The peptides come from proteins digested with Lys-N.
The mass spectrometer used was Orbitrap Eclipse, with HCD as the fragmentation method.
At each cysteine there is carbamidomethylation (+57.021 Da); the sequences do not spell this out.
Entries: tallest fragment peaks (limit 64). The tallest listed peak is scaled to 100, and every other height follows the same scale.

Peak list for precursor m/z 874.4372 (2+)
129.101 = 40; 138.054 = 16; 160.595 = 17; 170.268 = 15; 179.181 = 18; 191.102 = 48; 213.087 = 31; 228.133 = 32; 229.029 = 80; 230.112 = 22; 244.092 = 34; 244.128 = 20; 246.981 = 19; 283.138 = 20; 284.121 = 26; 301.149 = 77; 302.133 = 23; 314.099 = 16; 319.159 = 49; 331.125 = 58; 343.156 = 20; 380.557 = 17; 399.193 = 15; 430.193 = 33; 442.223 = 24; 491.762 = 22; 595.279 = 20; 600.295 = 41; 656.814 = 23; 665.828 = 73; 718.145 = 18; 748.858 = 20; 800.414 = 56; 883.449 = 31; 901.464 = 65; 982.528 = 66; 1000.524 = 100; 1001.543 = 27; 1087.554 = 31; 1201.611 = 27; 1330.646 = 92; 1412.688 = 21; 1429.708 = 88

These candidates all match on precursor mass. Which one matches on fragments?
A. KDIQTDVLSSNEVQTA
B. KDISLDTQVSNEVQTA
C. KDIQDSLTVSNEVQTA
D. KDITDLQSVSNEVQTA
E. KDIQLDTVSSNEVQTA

KDIQDSLTVSNEVQTA, option C. Matched b and y fragment ions: 10 for A, 10 for B, 12 for C, 10 for D and 9 for E.

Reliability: 99%
Interpreted peaks: y2 at 191.102; y3 at 319.159; b2 at 244.128; b5 at 600.295; b7 at 800.414; b8 at 901.464; b9 at 1000.524; b10 at 1087.554; b11 at 1201.611; b12 at 1330.646; b12 2+ at 665.828; b13 at 1429.708; y3-H2O at 301.149; y3-NH3 at 302.133; b8-H2O at 883.449; b8-H2O 2+ at 442.223; b9-H2O at 982.528; b9-H2O 2+ at 491.762; b12-H2O 2+ at 656.814; b13-NH3 at 1412.688; int. VQ at 228.133; int. QT at 230.112; int. QD at 244.092; int. QDS at 331.125; int. VSNE at 430.193